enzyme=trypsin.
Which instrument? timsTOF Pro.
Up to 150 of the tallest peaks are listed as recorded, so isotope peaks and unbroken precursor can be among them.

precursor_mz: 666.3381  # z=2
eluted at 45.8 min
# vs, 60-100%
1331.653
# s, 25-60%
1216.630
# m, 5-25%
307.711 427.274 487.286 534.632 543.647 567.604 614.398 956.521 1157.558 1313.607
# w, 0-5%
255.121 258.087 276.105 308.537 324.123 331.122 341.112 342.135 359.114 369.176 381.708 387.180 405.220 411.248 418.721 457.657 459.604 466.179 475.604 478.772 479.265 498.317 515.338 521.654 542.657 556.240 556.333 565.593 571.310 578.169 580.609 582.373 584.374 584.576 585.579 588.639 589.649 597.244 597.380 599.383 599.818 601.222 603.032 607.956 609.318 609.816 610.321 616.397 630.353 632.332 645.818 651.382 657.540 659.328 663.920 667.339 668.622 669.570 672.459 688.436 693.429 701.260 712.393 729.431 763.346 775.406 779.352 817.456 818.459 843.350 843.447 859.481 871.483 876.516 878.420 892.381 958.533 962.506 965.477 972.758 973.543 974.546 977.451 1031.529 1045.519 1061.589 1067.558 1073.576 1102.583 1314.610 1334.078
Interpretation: DNEPFDVALRR
Estimated confidence: high, 99%
PTMs: none
Molecular formula: C57H90N18O19
Precursor error: -1.0 ppm
Explained intensity: 52%
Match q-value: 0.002
Assignments:
307.711 → y5++
331.122 → a3+
341.112 → b3-H2O+
359.114 → b3+
427.274 → y3-NH3+
478.772 → y8-NH3++
487.286 → y8++
498.317 → y4-NH3+
515.338 → y4+
597.380 → y5-NH3+
599.818 → y10-H2O++
614.398 → y5+
712.393 → y6-NH3+
729.431 → y6+
859.481 → y7-NH3+
876.516 → y7+
956.521 → y8-NH3+
973.543 → y8+
974.546 → y8+ M+1
1102.583 → y9+
1157.558 → b10+
1216.630 → y10+
1331.653 → p+